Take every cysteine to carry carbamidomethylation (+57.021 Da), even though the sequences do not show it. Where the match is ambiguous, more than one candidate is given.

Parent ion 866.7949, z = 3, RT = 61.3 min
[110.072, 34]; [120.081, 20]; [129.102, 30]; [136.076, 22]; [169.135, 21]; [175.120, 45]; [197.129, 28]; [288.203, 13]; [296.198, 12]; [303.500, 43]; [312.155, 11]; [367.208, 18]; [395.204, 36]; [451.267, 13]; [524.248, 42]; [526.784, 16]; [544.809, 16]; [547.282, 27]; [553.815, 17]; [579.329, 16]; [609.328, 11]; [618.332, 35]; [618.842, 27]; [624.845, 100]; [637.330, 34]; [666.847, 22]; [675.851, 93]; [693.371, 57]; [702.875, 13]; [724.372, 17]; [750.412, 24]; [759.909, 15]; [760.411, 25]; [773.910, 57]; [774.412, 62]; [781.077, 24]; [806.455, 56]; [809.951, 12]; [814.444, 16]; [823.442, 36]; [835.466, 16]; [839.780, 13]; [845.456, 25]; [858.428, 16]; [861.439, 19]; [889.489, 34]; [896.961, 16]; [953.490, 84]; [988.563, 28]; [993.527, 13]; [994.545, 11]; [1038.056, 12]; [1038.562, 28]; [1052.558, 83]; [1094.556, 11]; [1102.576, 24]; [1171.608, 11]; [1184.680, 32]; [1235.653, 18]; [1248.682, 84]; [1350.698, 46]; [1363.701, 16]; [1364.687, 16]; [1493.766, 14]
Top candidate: ASVHELLDKLEDPVVM(ox)LNQYIR 0.99
Mods: oxidation on M16 | Elemental formula: C115H188N30O36S | Share of listed intensity explained: 82% | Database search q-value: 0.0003 | Source protein: PspA/IM30 family protein (KB449_21300, A0ABT6TL28) | Position in protein: 13-34 | Neutral mass: 2597.363 Da
Annotated peaks: y1 (175.120); y2 (288.203); y3 (451.267); y4 (579.329); y5 (693.371); y6 (806.455); y7 (953.490); y8 (1052.558); y8(2+) (526.784); y10 (1248.682); y10(2+) (624.845); y11 (1363.701); y17(2+) (1038.056); y18(2+) (1102.576); y19(3+) (781.077); b4 (395.204); b5 (524.248); b6 (637.330); b7 (750.412); b9 (993.527); b10(2+) (553.815); b11 (1235.653); b11(2+) (618.332); b12 (1350.698); b12(2+) (675.851); b13(2+) (724.372); b14(2+) (773.910); b15(2+) (823.442); b16(2+) (896.961); y7-CH4SO (889.489); y8-CH4SO (988.563); y10-CH4SO (1184.680); b10-H2O(2+) (544.809); b11-H2O(2+) (609.328); b12-H2O(2+) (666.847); b15-H2O(2+) (814.444); a4 (367.208); precursor-CH4SO(3+) (845.456); internal-PV-CO (169.135); internal-PV (197.129); internal-PVV (296.198); internal-DPV (312.155); Imm-H (110.072); Imm-Y (136.076); b14(2+)+i (774.412); y17(2+)+i (1038.562)

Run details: The sample under study is from Cohnella sp. Conditions of this sample: strain: 56 VKM B-36720; genome: JAZDQE000000000; material: culture supernatant (secretome); extract: in-gel tryptic digest. Peptides were generated by digestion with trypsin. Fragmentation was carried out by HCD, with Q Exactive HF as the instrument.